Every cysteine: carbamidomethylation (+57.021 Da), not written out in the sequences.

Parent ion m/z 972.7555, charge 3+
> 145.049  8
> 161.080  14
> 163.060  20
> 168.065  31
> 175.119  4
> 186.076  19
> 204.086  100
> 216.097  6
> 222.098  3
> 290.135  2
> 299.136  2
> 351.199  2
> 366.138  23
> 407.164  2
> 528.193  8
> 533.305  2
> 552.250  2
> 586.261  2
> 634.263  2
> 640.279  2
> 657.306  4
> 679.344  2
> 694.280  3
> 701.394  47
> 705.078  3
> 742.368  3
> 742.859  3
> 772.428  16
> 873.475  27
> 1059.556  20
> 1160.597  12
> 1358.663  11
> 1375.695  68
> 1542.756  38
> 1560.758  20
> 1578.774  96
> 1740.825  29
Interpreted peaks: 175.119 [y1], 533.305 [y5], 701.394 [y7], 351.199 [y7++], 772.428 [y8], 873.475 [y9], 1059.556 [y10], 1160.597 [y11], 216.097 [b2], 299.136 [b3-H2O], 586.261 [b5-H2O], 168.065 [HexNAc-2H2O], 186.076 [HexNAc-H2O], 204.086 [HexNAc], 366.138 [HexHexNAc], 528.193 [Hex2HexNAc], 1375.695 [Y0], 1578.774 [Y1]
Proposed sequence: NTTWTAPAGTTVR carrying about 1541 Da of N-glycan of unsettled composition, probability 90%

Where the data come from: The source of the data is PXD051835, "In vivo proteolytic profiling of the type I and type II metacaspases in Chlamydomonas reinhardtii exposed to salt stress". Species of origin: Chlamydomonas reinhardtii. The peptides come from proteins digested with trypsin. Spectra from Q Exactive HF.